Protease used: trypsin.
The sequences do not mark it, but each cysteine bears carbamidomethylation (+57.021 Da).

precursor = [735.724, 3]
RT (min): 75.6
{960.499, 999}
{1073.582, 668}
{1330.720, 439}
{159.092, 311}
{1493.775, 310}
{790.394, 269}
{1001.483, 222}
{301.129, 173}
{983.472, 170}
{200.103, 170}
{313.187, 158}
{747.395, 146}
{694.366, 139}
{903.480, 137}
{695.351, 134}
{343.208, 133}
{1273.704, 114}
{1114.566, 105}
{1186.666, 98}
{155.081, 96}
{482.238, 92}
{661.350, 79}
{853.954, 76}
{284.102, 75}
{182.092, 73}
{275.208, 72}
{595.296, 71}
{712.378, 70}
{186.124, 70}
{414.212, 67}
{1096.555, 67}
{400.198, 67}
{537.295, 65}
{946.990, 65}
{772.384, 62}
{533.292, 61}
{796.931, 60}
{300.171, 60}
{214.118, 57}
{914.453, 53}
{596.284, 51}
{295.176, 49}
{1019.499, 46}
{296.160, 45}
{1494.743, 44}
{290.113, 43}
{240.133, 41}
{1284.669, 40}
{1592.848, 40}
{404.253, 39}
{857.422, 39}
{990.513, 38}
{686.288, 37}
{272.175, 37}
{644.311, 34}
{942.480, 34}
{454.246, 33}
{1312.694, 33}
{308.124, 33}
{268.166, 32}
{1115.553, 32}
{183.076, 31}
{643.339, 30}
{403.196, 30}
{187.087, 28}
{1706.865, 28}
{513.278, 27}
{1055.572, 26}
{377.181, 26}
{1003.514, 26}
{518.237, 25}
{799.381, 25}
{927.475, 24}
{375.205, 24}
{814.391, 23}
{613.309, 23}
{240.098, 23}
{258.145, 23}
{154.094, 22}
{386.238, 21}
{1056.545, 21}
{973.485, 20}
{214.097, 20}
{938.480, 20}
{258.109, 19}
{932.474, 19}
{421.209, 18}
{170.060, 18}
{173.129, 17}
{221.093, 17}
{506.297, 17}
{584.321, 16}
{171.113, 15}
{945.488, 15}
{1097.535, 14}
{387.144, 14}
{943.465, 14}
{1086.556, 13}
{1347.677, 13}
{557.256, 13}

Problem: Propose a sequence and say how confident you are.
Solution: QAIWNVYGSILGIEQEEKK
Est. probability: 99%

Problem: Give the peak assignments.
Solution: imm. W 159.092, internal-LG 171.113, b2-H2O+ 182.092, b2-NH3+ 183.076, internal-NV-CO 186.124, b2+ 200.103, internal-NV 214.118, internal-YG 221.093, internal-EQ-H2O 240.098, internal-EQ 258.109, y4-H2O++ 258.145, internal-IW-CO 272.175, y2+ 275.208, internal-YGS-H2O 290.113, b3-H2O+ 295.176, b3-NH3+ 296.160, internal-IW 300.171, internal-WN 301.129, internal-YGS 308.124, b3+ 313.187, internal-NVY 377.181, y3-H2O+ 386.238, internal-WNV 400.198, y3+ 404.253, internal-IWN 414.212, internal-YGSI 421.209, b4-NH3+ 482.238, internal-IWNV 513.278, y4+ 533.292, y9++ 537.295, b5-H2O+ 595.296, b5-NH3+ 596.284, b5+ 613.309, y5-H2O+ 643.339, y5+ 661.350, b6-H2O+ 694.366, b6-NH3+ 695.351, b6+ 712.378, y13++ 747.395, y6-H2O+ 772.384, y6+ 790.394, y14++ 796.931, y15++ 853.954, b7-H2O+ 857.422, y7+ 903.480, b8-H2O+ 914.453, y16-NH3++ 938.480, y8-H2O+ 942.480, y8-NH3+ 943.465, y16++ 946.990, y8+ 960.499, b9-H2O+ 1001.483, b9+ 1019.499, y9-H2O+ 1055.572, y9+ 1073.582, b10-H2O+ 1114.566, b10-NH3+ 1115.553, y10+ 1186.666, y11+ 1273.704, b12-H2O+ 1284.669, y12+ 1330.720, y13+ 1493.775, y14+ 1592.848

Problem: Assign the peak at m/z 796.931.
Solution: The peak at m/z 796.931 is assigned to y14++, which represents the last 14 residues (VYGSILGIEQEEKK), charge 2+.

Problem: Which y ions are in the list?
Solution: y2, y3, y4, y5, y6, y7, y8, y9, y10, y11, y12, y13, y14, y15 and y16.